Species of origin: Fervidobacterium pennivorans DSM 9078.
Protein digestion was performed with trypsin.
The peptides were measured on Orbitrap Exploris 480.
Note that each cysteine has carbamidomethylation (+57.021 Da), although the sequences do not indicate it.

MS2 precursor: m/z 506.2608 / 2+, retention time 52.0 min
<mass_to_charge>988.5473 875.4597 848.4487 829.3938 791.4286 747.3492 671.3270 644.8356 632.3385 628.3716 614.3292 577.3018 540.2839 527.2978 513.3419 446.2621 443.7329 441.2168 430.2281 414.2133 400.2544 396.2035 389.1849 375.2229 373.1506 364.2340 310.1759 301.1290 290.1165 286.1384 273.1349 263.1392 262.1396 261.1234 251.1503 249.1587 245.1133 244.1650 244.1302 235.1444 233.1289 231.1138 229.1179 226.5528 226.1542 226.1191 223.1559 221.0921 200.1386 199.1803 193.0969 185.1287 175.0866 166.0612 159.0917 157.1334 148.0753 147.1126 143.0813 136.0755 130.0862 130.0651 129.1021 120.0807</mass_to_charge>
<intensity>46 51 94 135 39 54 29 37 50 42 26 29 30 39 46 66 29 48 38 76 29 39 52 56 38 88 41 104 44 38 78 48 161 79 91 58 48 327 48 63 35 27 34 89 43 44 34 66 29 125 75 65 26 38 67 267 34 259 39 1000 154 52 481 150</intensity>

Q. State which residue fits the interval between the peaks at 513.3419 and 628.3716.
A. A residue mass of 115.0269, that of aspartate (D), matches the observed gap of 115.0297.

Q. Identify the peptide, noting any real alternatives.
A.
1. YGYDLGVPK (99%)

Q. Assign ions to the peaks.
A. y1-H2O = 129.1021; y1-NH3 = 130.0862; imm. Y = 136.0755; y1 = 147.1126; a2 = 193.0969; b2 = 221.0921; y2-H2O = 226.1542; y2 = 244.1650; internal DLG = 286.1384; y4 = 400.2544; y5 = 513.3419; y6 = 628.3716; y7 = 791.4286; y8 = 848.4487
Probable second peptide in the scan: ILHYIKDWAIDK (3+, m/z 505.62): y2 = 262.1396; b3 = 364.2340; y3 = 375.2229; y4 = 446.2621; b4 = 527.2978; y5 = 632.3385; y7 = 875.4597; y8 = 988.5473